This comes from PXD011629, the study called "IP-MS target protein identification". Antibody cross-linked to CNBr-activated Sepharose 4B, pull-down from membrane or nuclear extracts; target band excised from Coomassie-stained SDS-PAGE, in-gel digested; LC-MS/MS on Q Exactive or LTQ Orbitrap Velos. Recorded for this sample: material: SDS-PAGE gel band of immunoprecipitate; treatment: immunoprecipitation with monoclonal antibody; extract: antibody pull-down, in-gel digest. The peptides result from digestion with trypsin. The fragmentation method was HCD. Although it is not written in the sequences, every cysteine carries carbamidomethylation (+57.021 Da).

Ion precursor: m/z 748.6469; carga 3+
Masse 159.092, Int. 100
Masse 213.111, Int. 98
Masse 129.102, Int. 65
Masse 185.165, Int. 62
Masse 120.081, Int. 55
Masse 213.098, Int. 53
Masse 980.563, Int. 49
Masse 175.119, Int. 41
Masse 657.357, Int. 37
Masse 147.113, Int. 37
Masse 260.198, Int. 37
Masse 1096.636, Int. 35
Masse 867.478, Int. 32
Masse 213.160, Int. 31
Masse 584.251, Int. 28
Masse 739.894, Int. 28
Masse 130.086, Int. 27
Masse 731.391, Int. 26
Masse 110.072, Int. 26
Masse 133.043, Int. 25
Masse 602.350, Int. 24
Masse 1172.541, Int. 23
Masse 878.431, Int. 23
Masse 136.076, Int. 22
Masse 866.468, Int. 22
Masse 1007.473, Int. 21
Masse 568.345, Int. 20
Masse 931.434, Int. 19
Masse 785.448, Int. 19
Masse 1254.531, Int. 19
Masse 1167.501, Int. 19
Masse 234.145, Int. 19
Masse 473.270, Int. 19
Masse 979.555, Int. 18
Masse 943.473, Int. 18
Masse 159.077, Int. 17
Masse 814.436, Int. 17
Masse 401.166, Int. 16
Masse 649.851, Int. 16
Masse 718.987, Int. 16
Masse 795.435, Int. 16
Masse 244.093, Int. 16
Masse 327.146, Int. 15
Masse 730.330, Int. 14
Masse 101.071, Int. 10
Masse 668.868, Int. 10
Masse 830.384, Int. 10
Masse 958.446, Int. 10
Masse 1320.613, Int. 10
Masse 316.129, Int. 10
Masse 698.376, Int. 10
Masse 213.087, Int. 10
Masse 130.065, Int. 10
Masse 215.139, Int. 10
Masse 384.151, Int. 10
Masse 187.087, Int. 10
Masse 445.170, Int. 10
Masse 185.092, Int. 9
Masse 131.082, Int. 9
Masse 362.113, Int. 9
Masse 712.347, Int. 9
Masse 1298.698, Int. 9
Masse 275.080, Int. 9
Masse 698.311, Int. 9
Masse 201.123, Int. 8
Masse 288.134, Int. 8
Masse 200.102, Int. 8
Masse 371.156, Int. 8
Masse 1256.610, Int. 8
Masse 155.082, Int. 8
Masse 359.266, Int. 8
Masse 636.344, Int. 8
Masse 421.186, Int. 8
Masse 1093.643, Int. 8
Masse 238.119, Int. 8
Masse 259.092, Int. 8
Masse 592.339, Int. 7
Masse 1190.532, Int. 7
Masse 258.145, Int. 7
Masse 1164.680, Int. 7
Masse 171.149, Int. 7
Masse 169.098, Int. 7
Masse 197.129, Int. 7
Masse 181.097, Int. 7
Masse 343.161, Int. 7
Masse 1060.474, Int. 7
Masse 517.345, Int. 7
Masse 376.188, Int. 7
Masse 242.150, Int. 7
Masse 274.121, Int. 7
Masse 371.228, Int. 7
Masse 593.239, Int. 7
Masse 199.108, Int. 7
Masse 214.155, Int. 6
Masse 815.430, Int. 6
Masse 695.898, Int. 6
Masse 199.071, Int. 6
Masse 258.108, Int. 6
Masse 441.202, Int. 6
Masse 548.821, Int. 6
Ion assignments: 159.092: immonium W, 129.102: y(1)-H2O, 147.113: y(1), 260.198: y(2), 584.251: y(9)²⁺, 130.086: y(1)-NH3, 731.391: y(6), 133.043: immonium C(cam), 602.350: y(5), 878.431: y(7), 1007.473: y(8), 1254.531: y(10), 1167.501: y(9), 943.473: y(8)-CH4SO, 159.077: b(2), 814.436: y(7)-CH4SO, 327.146: b(3)-H2O, 445.170: WEE internal, 131.082: a(2), 362.113: CNS internal, 698.311: b(6)-H2O, 359.266: y(3), 1190.532: y(10)-CH4SO, 343.161: NEV internal
Top candidate: GTWEELCNSCEM(ox)ENEVLK
Probability: 0.99
Chemical formula: C91H142N24O36S3
Calculated monoisotopic mass: 2242.9181 Da
Mass error: +0.4 ppm
Intensity explained: 32%
Bonds covered: 10 of 17
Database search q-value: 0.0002
Species: Homo sapiens
Precursor neutral mass: 2242.919 Da
Order not fixed by the main ion series: G1-T2, W3-N8, N14-E15